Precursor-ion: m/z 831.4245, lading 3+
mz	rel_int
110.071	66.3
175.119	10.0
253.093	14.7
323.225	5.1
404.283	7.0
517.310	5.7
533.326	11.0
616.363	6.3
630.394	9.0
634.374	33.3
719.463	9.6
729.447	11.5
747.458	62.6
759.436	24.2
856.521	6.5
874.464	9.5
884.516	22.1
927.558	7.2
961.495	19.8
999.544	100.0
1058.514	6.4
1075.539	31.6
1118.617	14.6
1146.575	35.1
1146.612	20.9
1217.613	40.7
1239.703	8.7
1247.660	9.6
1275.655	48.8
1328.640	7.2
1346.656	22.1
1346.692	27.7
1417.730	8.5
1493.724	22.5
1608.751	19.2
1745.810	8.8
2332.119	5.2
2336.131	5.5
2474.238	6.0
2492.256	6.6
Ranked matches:
1. (+304.21)-VETLHDFEAANSDELTLQR | 99%
Modifications: a TMTpro tag on the N-terminus | Monoisotopic mass: 2491.2515 Da | Mass error: +0.1 ppm | Intensity explained: 95% | From protein: Amphiphysin (Amph, O08838) | Location: 615-633 | Order not fixed by the main ion series: T16-Q18
Peak labels: 175.119 y1+ | 517.310 y4+ | 630.394 y5+ | 759.436 y6+ | 874.464 y7+ | 961.495 y8+ | 1075.539 y9+ | 1146.575 y10+ | 1217.613 y11+ | 1346.656 y12+ | 1493.724 y13+ | 1608.751 y14+ | 1745.810 y15+ | 404.283 b1+ | 533.326 b2+ | 634.374 b3+ | 747.458 b4+ | 884.516 b5+ | 999.544 b6+ | 1146.612 b7+ | 1275.655 b8+ | 1346.692 b9+ | 1417.730 b10+ | 1058.514 y9-NH3+ | 1328.640 y12-H2O+ | 616.363 b3-H2O+ | 729.447 b4-H2O+ | 719.463 a4+ | 856.521 a5+ | 1118.617 a7+ | 1247.660 a8+ | 2492.256 precursor+ | 253.093 int(HD) | 110.071 imm H

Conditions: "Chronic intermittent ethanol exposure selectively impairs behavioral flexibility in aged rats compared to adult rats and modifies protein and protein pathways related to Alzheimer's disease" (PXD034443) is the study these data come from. Species: Rattus norvegicus. Sample details: material: hippocampus; time: young adult (8 weeks old at start); tmt mix: ethanol gavage and water gavage rats; fraction: 13. The enzyme used for digestion was trypsin. Which instrument? Q Exactive HF.